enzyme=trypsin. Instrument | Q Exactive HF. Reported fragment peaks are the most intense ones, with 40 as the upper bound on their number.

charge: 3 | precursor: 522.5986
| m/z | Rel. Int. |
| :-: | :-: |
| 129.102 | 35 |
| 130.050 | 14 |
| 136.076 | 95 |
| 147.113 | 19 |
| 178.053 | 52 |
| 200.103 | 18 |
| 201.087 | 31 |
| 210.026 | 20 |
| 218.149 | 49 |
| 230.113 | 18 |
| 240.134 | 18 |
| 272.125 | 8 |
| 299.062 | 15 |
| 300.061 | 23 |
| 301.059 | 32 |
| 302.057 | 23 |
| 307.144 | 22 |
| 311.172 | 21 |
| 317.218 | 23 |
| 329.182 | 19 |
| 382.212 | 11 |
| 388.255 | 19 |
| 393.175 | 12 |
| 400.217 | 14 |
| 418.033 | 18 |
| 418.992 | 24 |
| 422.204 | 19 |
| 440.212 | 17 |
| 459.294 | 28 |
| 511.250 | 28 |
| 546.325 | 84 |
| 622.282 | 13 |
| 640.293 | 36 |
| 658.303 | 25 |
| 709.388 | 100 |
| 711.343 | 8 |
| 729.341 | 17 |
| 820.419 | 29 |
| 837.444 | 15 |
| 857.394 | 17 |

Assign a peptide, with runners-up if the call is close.
  EKAEAQ[+0.9840]AQYSAAVAK | confident, 99%

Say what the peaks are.
129.102 (y1-H2O); 136.076 (imm Y); 147.113 (y1); 200.103 (internal AQ); 201.087 (internal AE); 218.149 (y2); 230.113 (internal SAA); 240.134 (b2-H2O); 272.125 (internal AEA); 311.172 (b3-H2O); 317.218 (y3); 329.182 (b3); 388.255 (y4); 393.175 (internal YSAA); 400.217 (internal KAEA); 440.212 (b4-H2O); 459.294 (y5); 511.250 (b5-H2O); 546.325 (y6); 640.293 (b6-H2O); 658.303 (b6); 709.388 (y7); 729.341 (b7); 820.419 (y8-NH3); 837.444 (y8); 857.394 (b8)

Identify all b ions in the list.
b3, b6, b7 and b8.

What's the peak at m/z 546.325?
The ion y6 gives the peak at m/z 546.325; it corresponds to the last 6 residues (SAAVAK), charge 1+.

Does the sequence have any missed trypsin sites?
The sequence shows 1: after K2.

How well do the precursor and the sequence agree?
Expected m/z 522.5984; deviation +0.4 ppm.